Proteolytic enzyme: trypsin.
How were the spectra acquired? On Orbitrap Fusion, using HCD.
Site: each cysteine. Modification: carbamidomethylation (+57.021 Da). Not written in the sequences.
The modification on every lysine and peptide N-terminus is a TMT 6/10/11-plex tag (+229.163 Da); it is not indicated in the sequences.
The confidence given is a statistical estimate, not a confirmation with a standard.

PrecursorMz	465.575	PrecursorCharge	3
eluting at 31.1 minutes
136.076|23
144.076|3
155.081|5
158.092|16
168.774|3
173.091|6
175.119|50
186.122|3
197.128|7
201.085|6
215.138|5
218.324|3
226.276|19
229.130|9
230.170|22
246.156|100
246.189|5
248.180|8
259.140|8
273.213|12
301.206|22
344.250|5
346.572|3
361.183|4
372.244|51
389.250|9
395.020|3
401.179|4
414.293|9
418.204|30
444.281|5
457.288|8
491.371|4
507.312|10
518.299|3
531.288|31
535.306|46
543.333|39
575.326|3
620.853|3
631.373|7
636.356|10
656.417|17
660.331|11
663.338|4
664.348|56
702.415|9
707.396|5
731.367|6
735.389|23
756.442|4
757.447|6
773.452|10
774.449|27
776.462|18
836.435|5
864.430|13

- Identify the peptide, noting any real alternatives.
  AAYEAELGDAR
Confidence: very high
Competing matches: n/a

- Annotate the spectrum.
  136.076: immonium Y
158.092: y1-NH3+
173.091: int EA-CO
175.119: y1+
201.085: int EA
229.130: y2-NH3+
230.170: tag ion
246.156: y2+
273.213: a1+
301.206: b1+
344.250: a2+
361.183: y3+
372.244: b2+
401.179: y4-NH3+
418.204: y4+
507.312: a3+
531.288: y5+
535.306: b3+
636.356: a4+
660.331: y6+
664.348: b4+
707.396: a5+
731.367: y7+
735.389: b5+
836.435: a6+
864.430: b6+

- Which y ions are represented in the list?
  y1, y2, y3, y4, y5, y6 and y7.